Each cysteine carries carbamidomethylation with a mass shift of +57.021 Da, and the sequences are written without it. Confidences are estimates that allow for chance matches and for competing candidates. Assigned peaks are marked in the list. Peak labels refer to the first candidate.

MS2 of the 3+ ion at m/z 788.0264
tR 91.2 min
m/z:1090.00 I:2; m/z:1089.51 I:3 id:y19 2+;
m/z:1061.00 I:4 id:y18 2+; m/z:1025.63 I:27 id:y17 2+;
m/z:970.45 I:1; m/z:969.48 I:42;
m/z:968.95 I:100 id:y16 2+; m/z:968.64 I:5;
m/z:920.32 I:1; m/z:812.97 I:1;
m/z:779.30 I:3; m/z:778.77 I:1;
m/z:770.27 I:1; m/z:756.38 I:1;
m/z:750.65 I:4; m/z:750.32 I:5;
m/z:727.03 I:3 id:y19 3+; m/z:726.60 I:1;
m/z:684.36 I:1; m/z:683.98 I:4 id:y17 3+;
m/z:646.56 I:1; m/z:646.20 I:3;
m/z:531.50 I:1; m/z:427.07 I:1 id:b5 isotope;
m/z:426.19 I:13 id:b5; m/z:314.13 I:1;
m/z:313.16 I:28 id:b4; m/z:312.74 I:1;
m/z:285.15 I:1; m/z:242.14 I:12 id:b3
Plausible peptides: {"[Acetyl]-AAGALPESFCEGFHEADEVRK": "90%"}
PTMs: acetylation on the N-terminus
Chemical formula: C102H152N28O35S
Calculated monoisotopic mass: 2361.0696 Da
Backbone bonds with an ion: 4 of 20
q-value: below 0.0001
Protein's organism: Prymnesium parvum
Observed mass: 2361.057 Da

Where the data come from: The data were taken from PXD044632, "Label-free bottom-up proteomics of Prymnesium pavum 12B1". In terms of species, the sample is from Prymnesium parvum. Conditions of this sample: strain: 12B1; material: lyophilized cell pellet; extract: tryptic peptides (urea/SDS lysate). The digest was prepared with trypsin. Acquired on Orbitrap Fusion with CID. Fragment m/z values are accurate only to about 0.5.